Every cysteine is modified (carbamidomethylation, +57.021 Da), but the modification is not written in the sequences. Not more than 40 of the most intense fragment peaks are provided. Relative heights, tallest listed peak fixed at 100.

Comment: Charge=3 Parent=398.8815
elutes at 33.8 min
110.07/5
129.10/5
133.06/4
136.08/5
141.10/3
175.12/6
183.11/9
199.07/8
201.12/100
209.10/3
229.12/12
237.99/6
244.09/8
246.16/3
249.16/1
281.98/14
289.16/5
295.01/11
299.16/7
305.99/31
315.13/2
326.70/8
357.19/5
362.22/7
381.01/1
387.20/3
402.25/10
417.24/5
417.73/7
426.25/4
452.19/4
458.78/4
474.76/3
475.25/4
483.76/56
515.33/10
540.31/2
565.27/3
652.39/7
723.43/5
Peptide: DLDQAHLLNR 99%
Mods: none; Formula: C50H83N17O17; Theoretical neutral mass: 1193.6153 Da; Mass error: +6.2 ppm; Matched intensity: 68%; Source protein: Adenylate kinase 8 (AK8, Q96MA6); Position in protein: 358-367; Taxon: Homo sapiens; Residues whose order the peaks leave open: none
Annotation:
- 110.07: imm(H)
- 175.12: y1
- 201.12: a2
- 209.10: internal AH
- 229.12: b2
- 244.09: internal DQ
- 289.16: y2
- 315.13: internal DQA
- 326.70: y5(2+)
- 362.22: y6(2+)
- 402.25: y3
- 417.73: y7-NH3(2+)
- 426.25: y7(2+)
- 452.19: internal DQAH
- 474.76: y8-H2O(2+)
- 475.25: y8-NH3(2+)
- 483.76: y8(2+)
- 515.33: y4
- 540.31: y9(2+)
- 652.39: y5
- 723.43: y6

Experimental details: Sample source (organism): Homo sapiens. The proteins had been digested by trypsin. Peptide fragmentation: HCD.